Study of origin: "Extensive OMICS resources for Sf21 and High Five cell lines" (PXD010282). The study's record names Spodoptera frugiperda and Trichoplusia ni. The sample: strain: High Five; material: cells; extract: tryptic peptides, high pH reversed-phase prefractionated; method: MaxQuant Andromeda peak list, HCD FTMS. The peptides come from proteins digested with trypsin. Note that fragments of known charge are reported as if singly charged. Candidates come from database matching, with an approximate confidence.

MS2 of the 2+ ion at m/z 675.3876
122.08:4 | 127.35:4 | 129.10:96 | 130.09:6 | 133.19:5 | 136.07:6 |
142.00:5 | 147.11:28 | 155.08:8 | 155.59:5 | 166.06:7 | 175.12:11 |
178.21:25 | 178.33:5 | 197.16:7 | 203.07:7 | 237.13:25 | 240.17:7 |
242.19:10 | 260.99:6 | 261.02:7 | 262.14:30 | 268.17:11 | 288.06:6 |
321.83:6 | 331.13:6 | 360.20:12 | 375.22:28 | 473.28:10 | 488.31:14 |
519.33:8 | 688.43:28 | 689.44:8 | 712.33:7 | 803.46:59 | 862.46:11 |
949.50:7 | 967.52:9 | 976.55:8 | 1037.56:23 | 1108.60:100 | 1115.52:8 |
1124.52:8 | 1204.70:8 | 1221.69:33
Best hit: KLAAYN[Deamidated]SIILDK
Match confidence: very high
Runners-up: n/a
Intensity explained: 66%
Taxon: Trichoplusia ni
Observed mass: 1348.761 Da
Order not fixed by the main ion series: A4-Y5, S7-I8
Fragment ions: 129.10 y1-H2O, 130.09 y1-NH3, 136.07 imm Y, 147.11 y1, 203.07 internal-N[Deamidated]S, 242.19 b2, 262.14 y2, 375.22 y3, 488.31 y4, 688.43 y6, 803.46 y7, 862.46 b8, 949.50 y8-NH3, 1037.56 y9, 1108.60 y10, 1221.69 y11